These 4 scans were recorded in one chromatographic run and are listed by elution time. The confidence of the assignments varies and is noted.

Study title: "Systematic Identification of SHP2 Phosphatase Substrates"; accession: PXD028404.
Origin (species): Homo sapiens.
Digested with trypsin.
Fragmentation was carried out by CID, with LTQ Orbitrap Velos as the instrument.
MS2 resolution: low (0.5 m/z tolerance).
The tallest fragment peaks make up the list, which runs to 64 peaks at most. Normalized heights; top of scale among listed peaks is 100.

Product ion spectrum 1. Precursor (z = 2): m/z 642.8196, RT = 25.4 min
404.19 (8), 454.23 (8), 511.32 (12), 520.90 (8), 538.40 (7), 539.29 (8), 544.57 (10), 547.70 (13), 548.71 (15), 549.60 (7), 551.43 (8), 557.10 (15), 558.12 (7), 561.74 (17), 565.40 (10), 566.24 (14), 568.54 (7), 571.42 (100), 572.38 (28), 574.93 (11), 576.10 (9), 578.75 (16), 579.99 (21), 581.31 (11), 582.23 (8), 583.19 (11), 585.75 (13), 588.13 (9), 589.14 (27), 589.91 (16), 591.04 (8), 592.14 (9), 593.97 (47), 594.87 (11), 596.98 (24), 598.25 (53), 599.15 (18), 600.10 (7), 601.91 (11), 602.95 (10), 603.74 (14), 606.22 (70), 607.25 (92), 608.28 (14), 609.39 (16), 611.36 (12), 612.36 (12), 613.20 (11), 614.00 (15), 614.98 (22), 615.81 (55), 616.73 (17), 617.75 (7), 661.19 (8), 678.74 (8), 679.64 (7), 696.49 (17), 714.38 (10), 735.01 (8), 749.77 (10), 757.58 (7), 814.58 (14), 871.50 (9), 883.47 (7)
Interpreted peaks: 571.42 -> y5 | 757.58 -> y7 | 814.58 -> y8 | 871.50 -> y9 | 714.38 -> b10 | 454.23 -> b7-NH3 | 598.25 -> b9-NH3 | 572.38 -> y5 isotope | 599.15 -> b9-NH3 isotope
Proposed peptide: QGGGGGGGSVPGIER
P(correct): 80%
Competing matches: none of these [20%]

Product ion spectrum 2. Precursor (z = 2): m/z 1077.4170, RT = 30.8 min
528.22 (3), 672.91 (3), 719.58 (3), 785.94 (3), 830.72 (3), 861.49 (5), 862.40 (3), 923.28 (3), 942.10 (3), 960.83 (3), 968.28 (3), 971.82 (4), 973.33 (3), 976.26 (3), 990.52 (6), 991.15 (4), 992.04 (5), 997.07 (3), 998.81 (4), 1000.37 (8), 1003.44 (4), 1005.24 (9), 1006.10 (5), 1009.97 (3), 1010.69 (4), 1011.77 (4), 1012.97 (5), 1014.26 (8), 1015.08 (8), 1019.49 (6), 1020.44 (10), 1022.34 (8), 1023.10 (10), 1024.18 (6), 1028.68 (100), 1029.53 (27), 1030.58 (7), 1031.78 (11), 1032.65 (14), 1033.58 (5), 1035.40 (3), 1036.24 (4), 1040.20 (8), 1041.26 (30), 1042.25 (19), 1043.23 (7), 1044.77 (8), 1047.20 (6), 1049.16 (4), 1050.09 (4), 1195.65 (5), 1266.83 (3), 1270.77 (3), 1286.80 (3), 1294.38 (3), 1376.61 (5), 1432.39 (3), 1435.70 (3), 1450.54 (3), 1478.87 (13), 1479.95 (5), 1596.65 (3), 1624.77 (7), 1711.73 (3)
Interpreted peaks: 1035.40 -> y8 | 861.49 -> b7 | 990.52 -> b8 | 1376.61 -> b11 | 1596.65 -> b13 | 1711.73 -> b14 | 1195.65 -> y10-H3PO4 | 1028.68 -> prec-H3PO4^2+ | 862.40 -> b7 isotope
Proposed peptide: (-17.03)-QVTRDYDEEEQGYDS(+79.97)EK
P(correct): 98%
Calculated monoisotopic mass: 2152.8110 Da
From protein: Serine/arginine-rich splicing factor 11 (SRSF11, Q05519)

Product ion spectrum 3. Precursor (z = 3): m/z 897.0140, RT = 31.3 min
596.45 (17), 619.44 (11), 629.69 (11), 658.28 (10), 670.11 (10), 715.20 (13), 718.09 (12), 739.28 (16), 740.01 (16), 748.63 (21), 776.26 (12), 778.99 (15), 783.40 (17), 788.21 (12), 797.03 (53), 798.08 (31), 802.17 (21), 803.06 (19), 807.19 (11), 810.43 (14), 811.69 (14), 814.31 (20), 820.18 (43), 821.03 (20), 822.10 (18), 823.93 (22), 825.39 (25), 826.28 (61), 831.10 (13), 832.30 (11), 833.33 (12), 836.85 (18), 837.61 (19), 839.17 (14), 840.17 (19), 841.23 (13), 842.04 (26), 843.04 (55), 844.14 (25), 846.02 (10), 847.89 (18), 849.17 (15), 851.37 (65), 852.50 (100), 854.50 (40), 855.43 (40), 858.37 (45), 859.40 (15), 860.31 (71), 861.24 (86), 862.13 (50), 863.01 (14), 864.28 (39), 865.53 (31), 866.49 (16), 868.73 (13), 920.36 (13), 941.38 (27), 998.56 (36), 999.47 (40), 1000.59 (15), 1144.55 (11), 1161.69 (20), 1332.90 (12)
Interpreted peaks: 596.45 -> y6 | 854.50 -> y10 | 941.38 -> y11 | 998.56 -> y12 | 1161.69 -> y13 | 836.85 -> y18^2+ | 920.36 -> y19^2+ | 619.44 -> b7 | 1144.55 -> y13-NH3 | 999.47 -> b11-H2O | 826.28 -> b18-H3PO4^2+ | 864.28 -> prec-H3PO4^3+ | 1000.59 -> b11-H2O isotope
Proposed peptide: GGSFGGRSSGS(+79.97)PY(+79.97)GGGYGSGGGSGGYGSR
P(correct): 15%
Competing matches: GGS(+79.97)FGGRSSGS(+79.97)PYGGGYGSGGGSGGYGSR [15%]; GGSFGGRSSGS(+79.97)PYGGGY(+79.97)GSGGGSGGYGSR [10%]; GGS(+79.97)FGGRS(+79.97)SGSPYGGGYGSGGGSGGYGSR [5%]; none of these [55%]

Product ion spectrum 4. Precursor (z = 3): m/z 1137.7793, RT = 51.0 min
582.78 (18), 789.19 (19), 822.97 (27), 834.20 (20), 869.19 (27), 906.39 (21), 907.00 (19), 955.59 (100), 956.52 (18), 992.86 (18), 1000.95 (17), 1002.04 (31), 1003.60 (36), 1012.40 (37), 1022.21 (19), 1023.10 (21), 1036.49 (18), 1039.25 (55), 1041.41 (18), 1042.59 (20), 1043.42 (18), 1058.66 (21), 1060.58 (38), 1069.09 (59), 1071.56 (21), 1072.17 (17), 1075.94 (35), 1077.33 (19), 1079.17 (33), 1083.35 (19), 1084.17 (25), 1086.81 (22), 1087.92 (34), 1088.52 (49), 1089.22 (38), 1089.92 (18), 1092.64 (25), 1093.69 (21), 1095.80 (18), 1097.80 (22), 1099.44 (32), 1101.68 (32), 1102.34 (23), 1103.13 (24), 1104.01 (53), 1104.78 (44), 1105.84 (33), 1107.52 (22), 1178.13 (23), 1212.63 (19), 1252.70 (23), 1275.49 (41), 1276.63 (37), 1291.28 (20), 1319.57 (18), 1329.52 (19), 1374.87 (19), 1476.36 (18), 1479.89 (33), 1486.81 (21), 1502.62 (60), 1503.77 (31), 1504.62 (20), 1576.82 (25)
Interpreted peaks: 1088.52 -> y9 | 955.59 -> y16^2+ | 1012.40 -> y17^2+ | 1069.09 -> y18^2+ | 1275.49 -> b10 | 1502.62 -> b12 | 1329.52 -> y11-NH3 | 906.39 -> y16-H3PO4^2+ | 1089.22 -> b18-H2O^2+ | 869.19 -> b14^2+ or y7-NH3 | 1276.63 -> b10 isotope | 1503.77 -> b12 isotope
Proposed peptide: EEEEEEEEEINIYAVTEEESDEEGS(+79.97)QEK
P(correct): 30%
Competing matches: EEEEEEEEEINIYAVTEEES(+79.97)DEEGSQEK [25%]; none of these [45%]